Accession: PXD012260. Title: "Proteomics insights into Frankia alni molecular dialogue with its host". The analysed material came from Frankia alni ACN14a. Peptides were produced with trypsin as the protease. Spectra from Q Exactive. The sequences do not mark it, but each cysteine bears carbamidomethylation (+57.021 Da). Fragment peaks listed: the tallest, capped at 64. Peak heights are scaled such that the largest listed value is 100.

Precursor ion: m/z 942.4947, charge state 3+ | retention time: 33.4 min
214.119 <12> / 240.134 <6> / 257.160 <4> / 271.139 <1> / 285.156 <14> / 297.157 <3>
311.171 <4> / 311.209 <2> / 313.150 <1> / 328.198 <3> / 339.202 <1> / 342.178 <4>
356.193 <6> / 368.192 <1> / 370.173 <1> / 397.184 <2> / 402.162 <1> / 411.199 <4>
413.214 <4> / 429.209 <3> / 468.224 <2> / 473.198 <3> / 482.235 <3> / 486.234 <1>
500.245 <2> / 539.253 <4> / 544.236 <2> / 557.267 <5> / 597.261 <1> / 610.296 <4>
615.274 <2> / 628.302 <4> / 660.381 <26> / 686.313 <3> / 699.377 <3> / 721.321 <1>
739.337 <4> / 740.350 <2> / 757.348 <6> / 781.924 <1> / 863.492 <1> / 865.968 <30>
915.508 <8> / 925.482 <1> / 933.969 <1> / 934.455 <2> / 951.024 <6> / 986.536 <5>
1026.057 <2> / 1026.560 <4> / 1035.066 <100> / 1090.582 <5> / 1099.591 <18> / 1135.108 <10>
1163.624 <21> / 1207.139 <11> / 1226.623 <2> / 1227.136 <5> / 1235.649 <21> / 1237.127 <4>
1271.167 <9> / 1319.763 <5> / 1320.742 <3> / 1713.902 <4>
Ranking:
1. AAAAAGSGAEPAAVPAAGDGAATRPVPAPAGVR	90%
Formula: C120H197N39O40 | Calculated mass: 2824.4580 Da | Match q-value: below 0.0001 | Protein match: Membrane protein insertase YidC (FRAAL6881, Q0RAN7) | Protein positions: 416-448 | Organism: Frankia alni | Neutral mass: 2824.462 Da | Order not shown by the fragments: P15-A16, A17-D19, G20-R33
Assignments: 214.119 [b3], 240.134 [int(PAA)], 257.160 [y2-NH3], 271.139 [int(AAAG)], 285.156 [b4], 297.157 [int(PAAG)], 328.198 [a5], 339.202 [int(PAAV)], 356.193 [b5], 413.214 [b6], 482.235 [b7-H2O], 500.245 [b7], 539.253 [b8-H2O], 557.267 [b8], 610.296 [b9-H2O], 628.302 [b9], 660.381 [y14++], 739.337 [b10-H2O], 757.348 [b10], 781.924 [y17++], 865.968 [y19++], 915.508 [y20++], 951.024 [y21++], 986.536 [y22++], 1026.057 [y23-H2O++], 1026.560 [y23-NH3++], 1035.066 [y23++], 1090.582 [y24-H2O++], 1099.591 [y24++], 1135.108 [y25++], 1163.624 [y26++], 1207.139 [y27++], 1227.136 [y28-NH3++], 1235.649 [y28++], 1271.167 [y29++], 1319.763 [y14], 1713.902 [y19-NH3]